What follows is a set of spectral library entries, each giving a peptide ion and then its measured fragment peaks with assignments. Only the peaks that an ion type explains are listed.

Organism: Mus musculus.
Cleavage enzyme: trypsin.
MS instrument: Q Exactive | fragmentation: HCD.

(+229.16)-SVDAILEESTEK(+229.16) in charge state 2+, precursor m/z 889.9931
230.1702 83 tag ion
289.2075 9 a1
317.2021 31 b1
376.2755 39 y1
388.2758 10 a2
398.2587 3 b2-H2O
416.2706 12 b2
505.3187 10 y2
531.2977 100 b3
574.3394 5 a4
602.3346 49 b4
606.3650 8 y3
687.4235 8 a5
693.3978 20 y4
715.4183 27 b5
804.4306 4 y5-H2O
822.4401 12 y5
828.5032 11 b6
880.9875 4 prec-H2O++
881.4891 7 prec-H2O++ iso1
951.4836 12 y6
957.5449 10 b7
1064.5685 15 y7
1086.5863 6 b8
1177.6494 4 y8
1248.6892 9 y9
Posterior probability: 99%

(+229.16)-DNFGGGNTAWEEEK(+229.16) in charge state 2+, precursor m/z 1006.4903
159.0916 6 immonium W
230.1702 100 tag ion
345.1971 45 b1
376.2758 47 y1
431.2455 14 a2
459.2403 29 b2
487.3085 5 y2-H2O
505.3187 28 y2
578.3140 26 a3
606.3101 13 b3
616.3502 4 y3-H2O
634.3604 22 y3
663.3295 12 b4
720.3531 6 b5
745.3936 4 y4-H2O
763.4037 14 y4
777.3734 6 b6
863.4195 4 a7
891.4143 10 b7
892.4188 11 b7 iso1
949.4854 14 y5
974.4552 4 b8-H2O
992.4629 8 b8
1020.5242 6 y6
1063.4999 8 b9
1406.6702 5 y11
1407.6783 6 y11 iso1
Posterior probability: 99%

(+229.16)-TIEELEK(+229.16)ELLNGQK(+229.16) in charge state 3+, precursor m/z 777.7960
230.1702 100 tag ion
303.2230 12 a1
331.2179 28 b1
376.2756 27 y1
416.3076 6 a2
444.3016 14 b2
487.3072 6 y2-NH3
561.3559 29 y3
573.3446 19 b3
651.3890 12 b7++
658.3721 9 y4-NH3
675.3982 31 y4
694.4396 8 y8++
694.9382 10 y8++ iso1
702.3813 20 b4
715.9100 32 b8++
758.9566 9 y9++
771.7924 6 prec-H2O+++
772.1221 13 prec-NH3+++
772.4547 24 b9++
788.4825 17 y5
828.9946 8 b10++
886.0156 9 b11++
901.5671 12 y6
944.5176 14 b6
1030.6101 7 y7
Posterior probability: 99%